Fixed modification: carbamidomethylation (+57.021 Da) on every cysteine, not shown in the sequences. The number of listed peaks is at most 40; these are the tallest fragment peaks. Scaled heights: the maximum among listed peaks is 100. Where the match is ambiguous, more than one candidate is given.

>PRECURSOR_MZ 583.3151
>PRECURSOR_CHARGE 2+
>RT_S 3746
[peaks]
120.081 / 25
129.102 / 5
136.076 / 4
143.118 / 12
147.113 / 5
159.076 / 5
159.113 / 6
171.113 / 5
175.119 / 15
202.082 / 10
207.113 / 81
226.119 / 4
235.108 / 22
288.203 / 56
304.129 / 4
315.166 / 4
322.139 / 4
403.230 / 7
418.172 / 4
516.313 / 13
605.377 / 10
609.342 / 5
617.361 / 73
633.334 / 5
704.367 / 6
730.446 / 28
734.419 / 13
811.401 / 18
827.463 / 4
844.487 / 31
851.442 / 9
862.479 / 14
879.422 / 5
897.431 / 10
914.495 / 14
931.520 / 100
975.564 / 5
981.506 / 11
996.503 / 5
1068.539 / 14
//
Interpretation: SFSNITLDLR, high, 99%
Chemical formula: C51H84N14O17; Precursor mass error: +1.5 ppm; Matched intensity: 74%; Bond coverage: 8 of 9; Precursor neutral mass: 1164.616 Da
Peak identities: 931.520 = y8 | 207.113 = a2 | 617.361 = y5 | 288.203 = y2 | 844.487 = y7 | 730.446 = y6 | 120.081 = imm F | 235.108 = b2 | 175.119 = y1 | 914.495 = y8-NH3 | 516.313 = y4 | 202.082 = internal SN | 403.230 = y3 | 315.166 = internal SNI | 418.172 = b4-H2O | 827.463 = y7-NH3 | 322.139 = b3 | 304.129 = b3-H2O
Probable second peptide in the scan: VSGISDFALMK, charge 2, m/z 584.31; its peaks: 147.113 = y1 | 609.342 = y5 | 811.401 = y7 | 981.506 = y9 | 1068.539 = y10

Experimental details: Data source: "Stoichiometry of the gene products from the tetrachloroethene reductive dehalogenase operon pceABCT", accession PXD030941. Enzymatic digestion was performed using trypsin. Instrument | Orbitrap Exploris 480.